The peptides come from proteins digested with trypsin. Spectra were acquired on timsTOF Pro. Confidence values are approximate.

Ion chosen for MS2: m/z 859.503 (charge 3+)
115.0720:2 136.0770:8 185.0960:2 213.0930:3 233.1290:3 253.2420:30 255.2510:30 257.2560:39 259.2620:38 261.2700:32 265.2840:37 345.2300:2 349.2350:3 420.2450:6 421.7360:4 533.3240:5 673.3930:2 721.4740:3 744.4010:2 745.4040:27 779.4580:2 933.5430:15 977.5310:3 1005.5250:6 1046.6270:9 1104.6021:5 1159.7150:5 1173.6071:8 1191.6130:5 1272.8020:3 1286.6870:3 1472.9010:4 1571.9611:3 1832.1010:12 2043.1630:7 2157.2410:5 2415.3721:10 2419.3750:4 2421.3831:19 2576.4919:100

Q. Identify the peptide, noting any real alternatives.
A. [TMTpro]-DLPDPYVSLLLLPDK[TMTpro]NR [0.99]

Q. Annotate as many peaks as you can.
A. 2576.4919 (parent) | 745.4040 (b4) | 933.5430 (y5) | 1832.1010 (y13) | 1046.6270 (y6) | 136.0770 (immonium Y) | 1173.6071 (b8-H2O) | 1005.5250 (b6) | 420.2450 (b1) | 533.3240 (b2) | 1104.6021 (b7) | 2157.2410 (y16) | 1191.6130 (b8) | 1159.7150 (y7) | 1472.9010 (y10) | 1286.6870 (b9-H2O) | 1571.9611 (y11) | 721.4740 (y3) | 1272.8020 (y8) | 977.5310 (a6) | 673.3930 (internal PYVSLL)